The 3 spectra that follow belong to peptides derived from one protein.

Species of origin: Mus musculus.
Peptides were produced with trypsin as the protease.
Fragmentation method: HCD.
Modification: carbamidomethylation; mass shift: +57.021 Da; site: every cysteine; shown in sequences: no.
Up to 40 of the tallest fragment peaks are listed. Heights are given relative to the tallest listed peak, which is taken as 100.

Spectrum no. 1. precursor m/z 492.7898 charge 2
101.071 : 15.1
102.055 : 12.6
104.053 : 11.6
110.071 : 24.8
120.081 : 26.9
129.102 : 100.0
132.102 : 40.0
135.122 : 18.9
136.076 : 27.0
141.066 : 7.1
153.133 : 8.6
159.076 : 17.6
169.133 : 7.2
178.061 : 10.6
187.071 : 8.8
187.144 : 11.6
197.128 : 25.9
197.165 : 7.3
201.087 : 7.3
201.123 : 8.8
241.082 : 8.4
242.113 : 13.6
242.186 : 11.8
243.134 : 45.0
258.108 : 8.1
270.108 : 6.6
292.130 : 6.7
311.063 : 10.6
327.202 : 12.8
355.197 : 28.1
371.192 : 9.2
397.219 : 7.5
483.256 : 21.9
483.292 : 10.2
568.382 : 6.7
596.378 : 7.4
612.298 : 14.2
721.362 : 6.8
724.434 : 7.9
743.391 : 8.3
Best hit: KIPSGLQEL, 99%
Fragment ions:
- 132.102: y1+
- 743.391: y7+
- 242.186: b2+
- 483.292: b5+
- 596.378: b6+
- 724.434: b7+
- 243.134: y2-H2O+
- 371.192: y3-H2O+
- 568.382: a6+
- 242.113: internal-PSG
- 355.197: internal-IPSG
- 483.256: internal-PSGLQ
- 612.298: internal-PSGLQE
- 101.071: immonium Q
- 102.055: immonium E

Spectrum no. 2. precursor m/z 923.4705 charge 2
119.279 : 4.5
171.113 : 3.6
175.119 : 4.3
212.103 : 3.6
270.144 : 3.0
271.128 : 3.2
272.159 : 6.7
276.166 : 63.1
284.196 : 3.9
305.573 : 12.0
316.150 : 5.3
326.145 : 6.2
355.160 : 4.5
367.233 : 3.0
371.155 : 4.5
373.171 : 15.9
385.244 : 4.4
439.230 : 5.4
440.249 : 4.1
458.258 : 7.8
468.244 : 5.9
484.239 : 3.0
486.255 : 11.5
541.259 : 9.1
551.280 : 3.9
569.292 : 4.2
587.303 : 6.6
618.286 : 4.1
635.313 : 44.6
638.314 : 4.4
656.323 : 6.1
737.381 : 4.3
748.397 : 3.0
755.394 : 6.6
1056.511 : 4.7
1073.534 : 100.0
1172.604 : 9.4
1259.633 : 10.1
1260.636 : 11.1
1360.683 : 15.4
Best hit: SDLGLTSVPNNIPFDTR, 99%
Fragment ions:
- 175.119: y1+
- 276.166: y2+
- 635.313: y5+
- 748.397: y6+
- 1073.534: y9+
- 1172.604: y10+
- 1259.633: y11+
- 1360.683: y12+
- 737.381: y13++
- 316.150: b3+
- 373.171: b4+
- 486.255: b5+
- 587.303: b6+
- 618.286: y5-NH3+
- 1056.511: y9-NH3+
- 355.160: b4-H2O+
- 468.244: b5-H2O+
- 569.292: b6-H2O+
- 656.323: b7-H2O+
- 755.394: b8-H2O+
- 458.258: a5+
- 171.113: internal-LG
- 212.103: internal-PN
- 272.159: internal-GLT
- 284.196: internal-LGL
- 326.145: internal-PNN
- 385.244: internal-LGLT
- 439.230: internal-PNNI
- 1260.636: y11+ isotope

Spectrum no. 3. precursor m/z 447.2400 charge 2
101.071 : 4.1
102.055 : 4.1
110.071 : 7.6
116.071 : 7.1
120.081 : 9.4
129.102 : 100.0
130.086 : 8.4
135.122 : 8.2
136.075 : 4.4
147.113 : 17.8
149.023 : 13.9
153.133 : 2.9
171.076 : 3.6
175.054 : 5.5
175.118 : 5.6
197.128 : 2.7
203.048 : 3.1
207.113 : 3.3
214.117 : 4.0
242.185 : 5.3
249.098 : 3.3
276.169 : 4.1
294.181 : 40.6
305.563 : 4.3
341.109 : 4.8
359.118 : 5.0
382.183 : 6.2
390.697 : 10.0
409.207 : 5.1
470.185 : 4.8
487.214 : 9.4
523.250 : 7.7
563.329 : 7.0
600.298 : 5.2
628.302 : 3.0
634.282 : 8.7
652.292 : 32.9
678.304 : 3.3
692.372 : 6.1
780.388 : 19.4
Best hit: IKENDFK, 99%
Fragment ions:
- 147.113: y1+
- 294.181: y2+
- 409.207: y3+
- 523.250: y4+
- 652.292: y5+
- 780.388: y6+
- 390.697: y6++
- 242.185: b2+
- 600.298: b5+
- 129.102: y1-H2O+
- 130.086: y1-NH3+
- 276.169: y2-H2O+
- 634.282: y5-H2O+
- 382.183: y6-NH3++
- 341.109: internal-END-H2O
- 359.118: internal-END
- 487.214: internal-KEND
- 102.055: immonium E
- 120.081: immonium F

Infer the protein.
Asporin (Aspn, Q99MQ4).

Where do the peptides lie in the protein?
SDLGLTSVPNNIPFDTR (82-98), IKENDFK (110-116), KIPSGLQEL (296-304).

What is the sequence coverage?
That is 33 of 373 residues, so 9%.